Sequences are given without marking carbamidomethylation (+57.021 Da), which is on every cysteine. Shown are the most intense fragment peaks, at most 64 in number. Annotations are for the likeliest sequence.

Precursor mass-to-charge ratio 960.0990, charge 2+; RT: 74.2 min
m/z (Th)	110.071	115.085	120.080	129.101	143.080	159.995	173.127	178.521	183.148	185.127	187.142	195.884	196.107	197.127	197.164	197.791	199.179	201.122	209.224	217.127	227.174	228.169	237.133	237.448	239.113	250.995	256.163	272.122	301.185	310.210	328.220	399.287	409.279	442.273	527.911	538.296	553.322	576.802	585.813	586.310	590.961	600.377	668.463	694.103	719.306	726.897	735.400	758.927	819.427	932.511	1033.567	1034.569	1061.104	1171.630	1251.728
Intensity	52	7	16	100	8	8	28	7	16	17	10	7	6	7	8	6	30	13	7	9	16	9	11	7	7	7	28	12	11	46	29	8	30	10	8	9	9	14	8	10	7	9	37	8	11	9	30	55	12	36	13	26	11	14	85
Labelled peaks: 129.101 -> y1-H2O, 199.179 -> a2, 227.174 -> b2, 301.185 -> y3, 310.210 -> b3-H2O, 328.220 -> b3, 409.279 -> b4-H2O, 668.463 -> b6, 1251.728 -> y12
What it could be: {"IITVKIPVDKIGEVIGPK": "weak, 60%", "other": "weak, 40%"}
Measured neutral mass: 1918.183 Da

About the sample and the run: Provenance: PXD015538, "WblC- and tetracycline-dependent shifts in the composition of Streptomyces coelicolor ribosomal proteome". The sample was sourced from Streptomyces coelicolor A3(2). The sample: strain: A3(2); material: 70S ribosome fraction; genotype: wblC deletion mutant; treatment: tetracycline; dose: 0.25 µg/ml; time: 2 h. The digestion used trypsin. The spectra come from Q Exactive, and fragmentation was by HCD.